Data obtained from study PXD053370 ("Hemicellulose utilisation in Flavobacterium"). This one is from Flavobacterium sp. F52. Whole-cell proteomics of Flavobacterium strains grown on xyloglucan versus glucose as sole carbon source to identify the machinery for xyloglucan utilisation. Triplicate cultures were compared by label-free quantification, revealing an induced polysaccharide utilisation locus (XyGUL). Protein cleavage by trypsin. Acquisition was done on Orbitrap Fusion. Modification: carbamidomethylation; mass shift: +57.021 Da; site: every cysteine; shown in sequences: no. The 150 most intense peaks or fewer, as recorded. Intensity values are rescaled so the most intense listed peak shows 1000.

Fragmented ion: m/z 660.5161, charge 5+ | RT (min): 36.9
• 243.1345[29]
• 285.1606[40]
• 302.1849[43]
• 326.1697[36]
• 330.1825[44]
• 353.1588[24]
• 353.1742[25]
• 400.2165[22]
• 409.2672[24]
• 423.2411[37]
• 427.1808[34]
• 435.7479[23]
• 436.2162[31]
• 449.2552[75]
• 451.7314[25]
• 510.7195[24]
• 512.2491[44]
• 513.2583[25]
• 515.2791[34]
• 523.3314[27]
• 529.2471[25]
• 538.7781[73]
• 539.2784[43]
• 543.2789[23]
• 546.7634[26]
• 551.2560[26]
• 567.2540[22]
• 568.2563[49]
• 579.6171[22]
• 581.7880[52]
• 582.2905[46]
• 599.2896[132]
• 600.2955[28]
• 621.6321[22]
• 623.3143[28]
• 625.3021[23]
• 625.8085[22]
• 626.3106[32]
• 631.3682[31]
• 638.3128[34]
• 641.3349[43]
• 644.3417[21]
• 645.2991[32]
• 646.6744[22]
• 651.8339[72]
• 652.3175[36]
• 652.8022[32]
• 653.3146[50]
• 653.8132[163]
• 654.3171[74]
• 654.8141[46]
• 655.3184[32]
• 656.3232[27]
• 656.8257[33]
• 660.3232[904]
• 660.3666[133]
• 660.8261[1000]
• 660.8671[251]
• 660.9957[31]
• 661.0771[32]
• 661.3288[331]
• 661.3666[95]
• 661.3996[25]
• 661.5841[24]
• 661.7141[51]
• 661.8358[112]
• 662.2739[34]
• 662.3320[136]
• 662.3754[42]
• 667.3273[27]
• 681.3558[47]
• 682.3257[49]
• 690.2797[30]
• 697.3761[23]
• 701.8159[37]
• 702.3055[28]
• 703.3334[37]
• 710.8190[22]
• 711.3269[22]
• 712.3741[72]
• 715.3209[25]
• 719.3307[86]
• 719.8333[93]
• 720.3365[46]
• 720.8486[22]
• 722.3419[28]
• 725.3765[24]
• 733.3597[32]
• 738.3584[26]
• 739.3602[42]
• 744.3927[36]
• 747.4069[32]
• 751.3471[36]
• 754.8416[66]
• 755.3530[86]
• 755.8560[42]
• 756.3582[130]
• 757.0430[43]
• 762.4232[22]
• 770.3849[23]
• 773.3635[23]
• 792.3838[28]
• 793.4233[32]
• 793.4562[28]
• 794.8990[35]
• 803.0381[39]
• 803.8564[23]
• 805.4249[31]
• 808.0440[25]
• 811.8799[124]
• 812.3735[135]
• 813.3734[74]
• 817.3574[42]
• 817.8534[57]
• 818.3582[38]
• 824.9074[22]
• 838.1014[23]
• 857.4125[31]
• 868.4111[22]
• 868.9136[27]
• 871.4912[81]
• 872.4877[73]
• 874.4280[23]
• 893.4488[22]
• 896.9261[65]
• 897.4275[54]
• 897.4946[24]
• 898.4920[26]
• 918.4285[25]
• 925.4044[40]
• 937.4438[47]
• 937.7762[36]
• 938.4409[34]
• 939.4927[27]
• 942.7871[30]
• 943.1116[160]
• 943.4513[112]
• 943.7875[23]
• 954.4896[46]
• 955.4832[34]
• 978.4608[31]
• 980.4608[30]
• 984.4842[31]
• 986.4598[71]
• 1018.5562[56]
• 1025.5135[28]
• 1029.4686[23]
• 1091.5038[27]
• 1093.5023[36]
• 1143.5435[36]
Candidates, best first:
1. EITEGSIFHVETYGLNAMGSHANQLSAHER (very high, 99%)
Modifications: none
Precursor error: -1.0 ppm
Matched intensity: 21%
Backbone bonds with an ion: 18 of 29
Order not shown by the fragments: E1-I2, T3-E4, G5-F8, H9-V10, E11-T12, N23-Q24, A27-R30
Labelled peaks: 653.8132: y12(2+), 599.2896: y5, 811.8799: y15(2+), 719.8333: y13(2+) isotope, 719.3307: y13(2+), 654.3171: y12(2+) isotope, 712.3741: y6, 754.8416: y14(2+), 896.9261: y17(2+), 897.4275: y17(2+) isotope, 581.7880: y10(2+), 937.4438: y8-NH3, 654.8141: y12(2+) 2nd isotope, 954.4896: y8, 582.2905: y10(2+) isotope, 720.3365: y13(2+) 2nd isotope, 512.2491: y4, 326.1697: b3-H2O, 1093.5023: y20(2+), 938.4409: y8-NH3 isotope, 655.3184: y12(2+) 3rd isotope, 645.2991: y12-NH3(2+), 626.3106: y11(2+) 2nd isotope, 978.4608: y18(2+), 436.2162: y12(3+), 942.7871: y26(3+), 243.1345: b2, 1025.5135: y9, 600.2955: y5 isotope, 868.9136: y16(2+) isotope, 808.0440: y22(3+), 353.1588: GSHA internal, 773.3635: b14-H2O(2+), 625.3021: y11(2+), 400.2165: QLSA internal, 625.8085: y11(2+) isotope, 710.8190: y13-NH3(2+), 711.3269: y13-NH3(2+) isotope, 868.4111: y16(2+)